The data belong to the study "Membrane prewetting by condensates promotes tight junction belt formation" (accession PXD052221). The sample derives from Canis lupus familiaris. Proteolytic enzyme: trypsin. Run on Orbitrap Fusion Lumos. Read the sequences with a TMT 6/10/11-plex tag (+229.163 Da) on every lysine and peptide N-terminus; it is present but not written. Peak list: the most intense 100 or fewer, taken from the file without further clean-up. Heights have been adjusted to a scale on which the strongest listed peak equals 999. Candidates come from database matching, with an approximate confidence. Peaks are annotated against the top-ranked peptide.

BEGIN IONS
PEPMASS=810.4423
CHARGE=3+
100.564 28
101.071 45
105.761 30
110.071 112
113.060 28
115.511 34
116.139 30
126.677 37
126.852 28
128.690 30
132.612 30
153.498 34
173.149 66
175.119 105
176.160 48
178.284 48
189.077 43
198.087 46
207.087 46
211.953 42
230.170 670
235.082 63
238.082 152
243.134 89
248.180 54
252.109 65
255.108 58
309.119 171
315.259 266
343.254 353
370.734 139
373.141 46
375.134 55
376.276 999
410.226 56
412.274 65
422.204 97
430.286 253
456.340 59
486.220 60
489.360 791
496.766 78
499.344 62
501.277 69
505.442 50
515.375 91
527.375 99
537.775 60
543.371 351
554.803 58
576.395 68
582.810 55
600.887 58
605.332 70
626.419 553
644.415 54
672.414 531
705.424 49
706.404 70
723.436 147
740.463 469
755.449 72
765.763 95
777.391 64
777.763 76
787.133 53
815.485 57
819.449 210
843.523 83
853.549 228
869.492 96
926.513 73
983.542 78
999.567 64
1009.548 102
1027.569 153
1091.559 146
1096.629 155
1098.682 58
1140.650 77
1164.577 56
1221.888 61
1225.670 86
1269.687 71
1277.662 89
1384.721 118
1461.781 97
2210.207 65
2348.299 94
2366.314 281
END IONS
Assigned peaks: y1 = 376.276, y2 = 489.360, y3 = 626.419, y4 = 740.463, y4++ = 370.734, y5 = 853.549, y7 = 1096.629, y8 = 1225.670, b1 = 343.254, b2 = 430.286, b3 = 543.371, b4 = 672.414, b5 = 819.449, b8 = 1091.559, y4-NH3 = 723.436, b2-H2O = 412.274, b5-CH4SO = 755.449, b6-CH4SO = 869.492, b7-CH4SO = 926.513, b8-CH4SO = 1027.569, b9-CH4SO = 1140.650, b10-CH4SO = 1269.687, b11-CH4SO = 1384.721, a1 = 315.259, a3 = 515.375, a4 = 644.415, internal IE = 243.134, internal NH = 252.109, internal LEDQ = 486.220, imm(Q) = 101.071, imm(H) = 110.071, whole tag = 230.170
Candidates:
1. ISIEM(+15.99)NGTLEDQLNHLK | 0.99
Mods: oxidation on M5
Theoretical neutral mass: 2428.3038 Da
Mass error: +0.5 ppm
Protein match: Actinin alpha 4 (ACTN4, A0A8C0N6D7)
Protein's organism: Canis lupus
Measured neutral mass: 2428.305 Da
Order taken from the database: N6-T8, D11-Q12